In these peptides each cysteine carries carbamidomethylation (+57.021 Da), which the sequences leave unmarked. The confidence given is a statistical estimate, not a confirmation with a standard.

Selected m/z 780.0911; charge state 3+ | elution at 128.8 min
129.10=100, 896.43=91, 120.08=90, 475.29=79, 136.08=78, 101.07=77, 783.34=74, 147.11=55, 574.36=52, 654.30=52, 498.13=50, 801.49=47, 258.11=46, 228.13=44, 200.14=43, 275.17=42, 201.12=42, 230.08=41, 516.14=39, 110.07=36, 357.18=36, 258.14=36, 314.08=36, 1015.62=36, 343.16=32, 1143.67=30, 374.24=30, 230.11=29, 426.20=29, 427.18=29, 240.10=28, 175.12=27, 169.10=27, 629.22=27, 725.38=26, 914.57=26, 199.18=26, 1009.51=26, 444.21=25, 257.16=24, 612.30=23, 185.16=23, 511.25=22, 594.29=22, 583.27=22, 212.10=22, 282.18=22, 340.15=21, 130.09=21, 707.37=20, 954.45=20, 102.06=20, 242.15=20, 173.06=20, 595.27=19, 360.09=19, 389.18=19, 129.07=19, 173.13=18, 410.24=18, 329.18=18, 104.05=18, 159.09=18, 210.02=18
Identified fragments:
147.11: y1 +K
275.17: y2 +Q
374.24: y3 +V
475.29: y4 +T
574.36: y5 +V
801.49: y7 +NI
914.57: y8 +L
1015.62: y9 +T
1143.67: y10 +Q
258.11: b2 +QE
357.18: b3 +V
444.21: b4 +S
612.30: b6 +PA
725.38: b7 +L
954.45: b9 +NN[Deamidated]
129.10: y1-H2O
130.09: y1-NH3
257.16: y2-H2O
258.14: y2-NH3
240.10: b2-H2O
340.15: b3-NH3
426.20: b4-H2O
427.18: b4-NH3
594.29: b6-H2O
595.27: b6-NH3
707.37: b7-H2O
101.07: a1
230.11: a2
329.18: a3
169.10: internal PA
173.13: internal VT-CO
200.14: internal LN-CO
201.12: internal VT
228.13: internal LN
230.08: internal NN[Deamidated]
242.15: internal LQ
282.18: internal PAL
343.16: internal LNN[Deamidated]
511.25: internal PALNN[Deamidated]
102.06: E immonium
Rank 1: QEVSPALNN[Deamidated]LQQTLNIVTVQK
Confidence: 65%
Could also be: QEVSPALN[Deamidated]NLQQTLNIVTVQK (confidence 25%)
Organism: Homo sapiens

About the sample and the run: The sample originates from Homo sapiens. Protease for the digest: trypsin. Peptide fragmentation: HCD.